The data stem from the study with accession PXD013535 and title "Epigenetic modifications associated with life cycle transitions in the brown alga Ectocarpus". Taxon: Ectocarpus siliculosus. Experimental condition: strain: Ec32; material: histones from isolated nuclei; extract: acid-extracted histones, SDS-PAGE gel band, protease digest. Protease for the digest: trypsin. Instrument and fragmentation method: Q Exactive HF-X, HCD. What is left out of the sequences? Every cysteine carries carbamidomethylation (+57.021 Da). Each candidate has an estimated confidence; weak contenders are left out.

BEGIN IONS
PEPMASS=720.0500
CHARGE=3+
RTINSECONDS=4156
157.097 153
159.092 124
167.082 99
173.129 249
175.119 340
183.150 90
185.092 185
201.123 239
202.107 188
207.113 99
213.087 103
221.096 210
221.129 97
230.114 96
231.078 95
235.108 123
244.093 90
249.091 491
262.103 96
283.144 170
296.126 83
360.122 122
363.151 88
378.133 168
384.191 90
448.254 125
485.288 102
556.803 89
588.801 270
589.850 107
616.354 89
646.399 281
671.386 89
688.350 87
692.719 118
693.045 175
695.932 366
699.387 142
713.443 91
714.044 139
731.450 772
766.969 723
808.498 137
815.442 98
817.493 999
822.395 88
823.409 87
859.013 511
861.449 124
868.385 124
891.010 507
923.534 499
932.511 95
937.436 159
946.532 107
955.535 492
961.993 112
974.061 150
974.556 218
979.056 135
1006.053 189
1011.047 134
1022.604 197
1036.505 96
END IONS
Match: M[Oxidation]TEM[Oxidation]TAAVIRPLLANLPER
Certainty: 99%
Lower-ranked matches: none
Calculated mass: 2157.1286 Da | Explained intensity: 63% | Backbone bonds with an ion: 12 of 18 | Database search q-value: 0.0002 | From protein: Aminotransferase (Esi_0172_0022, D7FMY1) | Residues: 292-310 | Organism: Ectocarpus siliculosus | Precursor neutral mass: 2157.128 Da
Annotated peaks:
817.49	y15^2
731.45	y13^2
766.97	y14^2
859.01	y16-CH4SO^2
891.01	y16^2
923.53	y17-CH4SO^2
955.54	y17^2
249.09	b2
695.93	y12^2
175.12	y1
646.40	y11^2
974.56	y18-CH4SO^2+i
221.10	a2
1022.60	y9
1006.05	y18^2
185.09	b2-CH4SO
378.13	b3
974.06	y18-CH4SO^2
699.39	y6
714.04	precursor-H2O^3
360.12	b3-H2O
589.85	y10^2
946.53	y17-H2O^2
231.08	b2-H2O
384.19	y3-NH3